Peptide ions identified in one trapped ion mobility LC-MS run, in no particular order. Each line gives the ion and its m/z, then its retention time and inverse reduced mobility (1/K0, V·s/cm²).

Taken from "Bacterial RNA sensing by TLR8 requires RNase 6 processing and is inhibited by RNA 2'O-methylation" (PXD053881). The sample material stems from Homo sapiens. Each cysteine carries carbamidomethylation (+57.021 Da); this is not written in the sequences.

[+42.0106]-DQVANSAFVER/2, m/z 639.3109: 39.7 min, 1/K0 0.923
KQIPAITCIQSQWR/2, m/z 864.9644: 54.8 min, 1/K0 1.050
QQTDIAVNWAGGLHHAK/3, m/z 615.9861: 39.0 min, 1/K0 0.863
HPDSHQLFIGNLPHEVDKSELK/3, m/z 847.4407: 49.0 min, 1/K0 0.988
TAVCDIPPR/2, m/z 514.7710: 20.2 min, 1/K0 0.832
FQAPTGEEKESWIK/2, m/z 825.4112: 40.9 min, 1/K0 1.073
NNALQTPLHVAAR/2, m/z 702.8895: 31.3 min, 1/K0 1.027
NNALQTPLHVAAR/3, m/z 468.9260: 31.4 min, 1/K0 0.757
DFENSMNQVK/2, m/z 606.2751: 30.3 min, 1/K0 0.914
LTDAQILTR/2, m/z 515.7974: 32.7 min, 1/K0 0.857